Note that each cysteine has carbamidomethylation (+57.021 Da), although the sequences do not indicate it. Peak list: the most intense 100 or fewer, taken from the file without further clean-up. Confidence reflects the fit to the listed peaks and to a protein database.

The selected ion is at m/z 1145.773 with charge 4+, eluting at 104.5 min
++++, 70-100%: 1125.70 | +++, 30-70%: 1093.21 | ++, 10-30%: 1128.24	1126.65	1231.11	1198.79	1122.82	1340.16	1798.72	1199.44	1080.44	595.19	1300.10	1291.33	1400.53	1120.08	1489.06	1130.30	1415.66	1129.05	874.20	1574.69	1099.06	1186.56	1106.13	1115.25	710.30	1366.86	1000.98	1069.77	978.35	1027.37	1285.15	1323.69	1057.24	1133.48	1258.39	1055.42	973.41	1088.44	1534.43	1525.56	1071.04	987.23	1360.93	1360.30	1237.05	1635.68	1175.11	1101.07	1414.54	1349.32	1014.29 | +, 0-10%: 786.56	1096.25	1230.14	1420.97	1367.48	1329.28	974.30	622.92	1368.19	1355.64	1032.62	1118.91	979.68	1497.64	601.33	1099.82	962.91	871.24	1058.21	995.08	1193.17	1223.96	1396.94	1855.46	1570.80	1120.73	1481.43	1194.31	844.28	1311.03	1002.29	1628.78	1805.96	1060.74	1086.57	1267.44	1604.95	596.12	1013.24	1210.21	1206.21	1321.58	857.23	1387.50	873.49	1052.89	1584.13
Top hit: VSDTVVEPYN(deam)ATLSVHQLVENTDESYCIDNEALYDICFR (very low); alternatively VSDTVVEPYNATLSVHQ(deam)LVENTDESYCIDNEALYDICFR (very low); alternatively VSDTVVEPYNATLSVHQLVEN(deam)TDESYCIDNEALYDICFR (very low)
These differ only in where the modification sits.
Precursor neutral mass: 4579.063 Da
Ion assignments, taking the likeliest candidate: y(4) = 595.19, y(4) iso1 = 596.12, b(6) = 601.33, y(5) = 710.30, b(16)²⁺ = 857.23, y(6) = 873.49, y(24)³⁺ = 1002.29, b(10)-NH3 = 1088.44, y(9) = 1186.56, y(19)²⁺ or b(22)²⁺ = 1199.44, y(11) = 1415.66

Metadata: Taxonomy: Pieris rapae rapae. Sample conditions: health: wild-caught adult male. Digested with trypsin. Acquisition: CID on Orbitrap Fusion Lumos. Expect fragment mass errors of up to 0.5 m/z.